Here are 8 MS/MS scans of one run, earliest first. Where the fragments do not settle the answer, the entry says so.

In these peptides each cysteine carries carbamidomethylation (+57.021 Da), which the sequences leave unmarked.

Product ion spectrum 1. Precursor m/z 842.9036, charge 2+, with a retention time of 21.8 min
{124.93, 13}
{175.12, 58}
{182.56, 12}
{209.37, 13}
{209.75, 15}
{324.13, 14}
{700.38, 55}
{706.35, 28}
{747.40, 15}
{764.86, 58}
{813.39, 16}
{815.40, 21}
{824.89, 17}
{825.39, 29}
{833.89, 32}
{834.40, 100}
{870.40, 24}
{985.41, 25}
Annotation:
mz,ion
175.12,y1
700.38,y6
815.40,y7
706.35,y12²⁺
870.40,b8
985.41,b9
833.89,precursor-H2O²⁺
834.40,precursor-NH3²⁺
Leading candidate: GTDVREPDDSPQGRR
Match probability: 0.90
Molecular formula: C66H109N25O27
Calculated mass: 1683.7925 Da
Cleavages seen: 4 of 14
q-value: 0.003
Residues the ladder does not order: G1-D3, V4-D8, S10-R14

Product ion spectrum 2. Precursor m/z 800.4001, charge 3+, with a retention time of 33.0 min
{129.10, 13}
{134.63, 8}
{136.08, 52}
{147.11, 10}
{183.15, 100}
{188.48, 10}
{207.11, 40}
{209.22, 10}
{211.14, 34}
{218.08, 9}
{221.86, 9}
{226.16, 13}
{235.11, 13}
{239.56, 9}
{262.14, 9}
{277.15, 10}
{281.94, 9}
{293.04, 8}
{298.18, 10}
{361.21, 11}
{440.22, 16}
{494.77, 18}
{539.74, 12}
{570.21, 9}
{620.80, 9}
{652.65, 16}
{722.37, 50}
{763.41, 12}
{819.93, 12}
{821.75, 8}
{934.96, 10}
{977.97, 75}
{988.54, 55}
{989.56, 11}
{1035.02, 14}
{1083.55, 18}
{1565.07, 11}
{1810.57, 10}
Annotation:
mz,ion
147.11,y1
763.41,y7
988.54,y9
494.77,y9²⁺
819.93,y15²⁺
977.97,y19²⁺
722.37,y21³⁺
235.11,b2
129.10,y1-H2O
207.11,a2
298.18,internal-PIS
136.08,imm(Y)
Leading candidate: YAPISGGDHAEVDVPKSQQATTK
Match probability: 0.90
Molecular formula: C103H163N29O37
Calculated mass: 2398.1765 Da
Cleavages seen: 6 of 22
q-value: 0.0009
Residues the ladder does not order: Y1-A2, P3-I4, S5-D8, H9-V14, P15-K16, S17-T22

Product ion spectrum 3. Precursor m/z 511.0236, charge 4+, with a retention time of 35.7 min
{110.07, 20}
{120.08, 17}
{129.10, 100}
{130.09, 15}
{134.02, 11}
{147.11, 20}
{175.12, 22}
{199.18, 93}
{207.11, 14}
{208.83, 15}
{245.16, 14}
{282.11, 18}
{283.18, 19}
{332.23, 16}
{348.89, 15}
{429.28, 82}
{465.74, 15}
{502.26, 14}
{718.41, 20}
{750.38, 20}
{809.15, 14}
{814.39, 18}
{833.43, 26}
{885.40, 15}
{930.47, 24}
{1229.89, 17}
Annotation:
mz,ion
147.11,y1
332.23,y3
429.28,y4
718.41,y7
833.43,y8
930.47,y9
465.74,y9²⁺
129.10,y1-H2O
130.09,y1-NH3
199.18,a2
283.18,internal-PGK
110.07,imm(H)
Leading candidate: LIAYGHLTGNAPDSTTPGKK
Match probability: 0.90
Molecular formula: C90H145N25O29
Calculated mass: 2040.0640 Da
Cleavages seen: 6 of 19
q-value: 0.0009
Residues the ladder does not order: L1-A11, S14-T16, G18-K19

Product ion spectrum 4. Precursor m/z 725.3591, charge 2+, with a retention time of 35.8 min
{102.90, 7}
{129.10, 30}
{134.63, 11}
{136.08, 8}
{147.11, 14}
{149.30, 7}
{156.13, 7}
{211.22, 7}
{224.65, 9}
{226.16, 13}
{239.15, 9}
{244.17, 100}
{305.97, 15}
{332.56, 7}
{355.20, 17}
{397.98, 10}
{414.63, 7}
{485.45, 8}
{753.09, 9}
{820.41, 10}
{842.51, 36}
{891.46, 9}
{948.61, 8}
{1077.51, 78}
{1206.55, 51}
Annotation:
mz,ion
147.11,y1
244.17,y2
820.41,b6
891.46,b7
1077.51,b9
1206.55,b10
129.10,y1-H2O
226.16,y2-H2O
355.20,y3-H2O
239.15,b2-NH3
136.08,imm(Y)
Leading candidate: VRYTNWAADEPK
Match probability: 0.90
Molecular formula: C65H96N18O20
Calculated mass: 1448.7048 Da
Cleavages seen: 5 of 11
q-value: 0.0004
Residues the ladder does not order: V1-W6, A8-D9

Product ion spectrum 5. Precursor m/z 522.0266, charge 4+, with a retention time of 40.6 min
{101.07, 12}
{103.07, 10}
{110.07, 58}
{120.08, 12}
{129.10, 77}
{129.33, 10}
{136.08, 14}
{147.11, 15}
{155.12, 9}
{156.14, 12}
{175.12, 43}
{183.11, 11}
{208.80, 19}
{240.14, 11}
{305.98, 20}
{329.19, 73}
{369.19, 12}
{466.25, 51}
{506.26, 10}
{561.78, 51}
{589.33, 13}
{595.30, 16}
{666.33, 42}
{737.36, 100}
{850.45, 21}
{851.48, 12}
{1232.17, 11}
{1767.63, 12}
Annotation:
mz,ion
175.12,y1
329.19,y3
466.25,y4
595.30,y5
666.33,y6
737.36,y7
369.19,y7²⁺
850.45,y8
561.78,b10²⁺
101.07,imm(Q)
110.07,imm(H)
Leading candidate: INKLHSEGDQLLAAEHPGR
Match probability: 0.90
Molecular formula: C89H145N29O29
Calculated mass: 2084.0763 Da
Cleavages seen: 8 of 18
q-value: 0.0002
Residues the ladder does not order: I1-Q10, P17-G18

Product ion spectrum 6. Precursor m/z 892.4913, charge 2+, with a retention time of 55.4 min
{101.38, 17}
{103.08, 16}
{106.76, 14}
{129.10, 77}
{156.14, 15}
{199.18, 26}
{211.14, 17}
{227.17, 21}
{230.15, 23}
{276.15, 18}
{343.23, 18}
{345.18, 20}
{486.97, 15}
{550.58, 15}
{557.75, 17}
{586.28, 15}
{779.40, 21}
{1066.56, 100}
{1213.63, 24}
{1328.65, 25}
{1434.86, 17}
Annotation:
mz,ion
1066.56,y9
1213.63,y10
1328.65,y11
779.40,y13²⁺
227.17,b2
199.18,a2
230.15,internal-TK
345.18,internal-TKD
Leading candidate: IITKDFPQYFAVVSR
Match probability: 0.90
Molecular formula: C85H130N20O22
Calculated mass: 1782.9669 Da
Cleavages seen: 4 of 14
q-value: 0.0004
Residues the ladder does not order: T3-K4, P7-R15

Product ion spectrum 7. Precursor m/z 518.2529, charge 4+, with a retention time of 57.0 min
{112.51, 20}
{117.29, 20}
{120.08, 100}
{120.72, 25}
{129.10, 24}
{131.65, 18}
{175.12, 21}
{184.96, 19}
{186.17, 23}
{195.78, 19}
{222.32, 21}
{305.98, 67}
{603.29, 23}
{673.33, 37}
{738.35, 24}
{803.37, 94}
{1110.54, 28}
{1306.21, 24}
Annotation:
mz,ion
175.12,y1
803.37,y6
673.33,y10²⁺
120.08,imm(F)
Leading candidate: IFGFMEEERKNWQEAR
Match probability: 0.60

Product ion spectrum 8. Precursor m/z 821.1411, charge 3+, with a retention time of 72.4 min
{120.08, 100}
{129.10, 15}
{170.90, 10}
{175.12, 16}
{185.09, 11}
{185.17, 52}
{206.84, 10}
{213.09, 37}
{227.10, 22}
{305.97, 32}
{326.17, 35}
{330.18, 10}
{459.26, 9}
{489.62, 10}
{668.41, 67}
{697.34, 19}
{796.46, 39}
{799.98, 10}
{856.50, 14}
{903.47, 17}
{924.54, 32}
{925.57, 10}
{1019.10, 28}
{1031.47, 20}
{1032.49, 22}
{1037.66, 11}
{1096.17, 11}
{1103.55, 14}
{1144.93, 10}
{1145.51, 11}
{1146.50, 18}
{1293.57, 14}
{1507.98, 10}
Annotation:
mz,ion
175.12,y1
668.41,y6
796.46,y7
924.54,y8
1037.66,y9
799.98,y14²⁺
856.50,y15²⁺
1019.10,y18²⁺
185.17,a2
185.09,internal-PS
213.09,internal-PD
227.10,internal-PE
326.17,internal-LPD
120.08,imm(F)
Leading candidate: VLPDPEVISDLVFLKQPSPLVR
Match probability: 0.90
Molecular formula: C115H189N27O32
Calculated mass: 2460.3992 Da
Cleavages seen: 8 of 21
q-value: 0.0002
Residues the ladder does not order: V1-D4, P5-V7, S9-F13, P17-V21

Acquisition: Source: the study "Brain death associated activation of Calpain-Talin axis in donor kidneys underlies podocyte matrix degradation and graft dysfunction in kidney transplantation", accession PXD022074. The sample was prepared from Homo sapiens. Sample conditions: run type: fraction series; material: kidney cortex biopsy, pooled; fraction: gel slice 05. Digest: trypsin. Spectra from Q Exactive HF.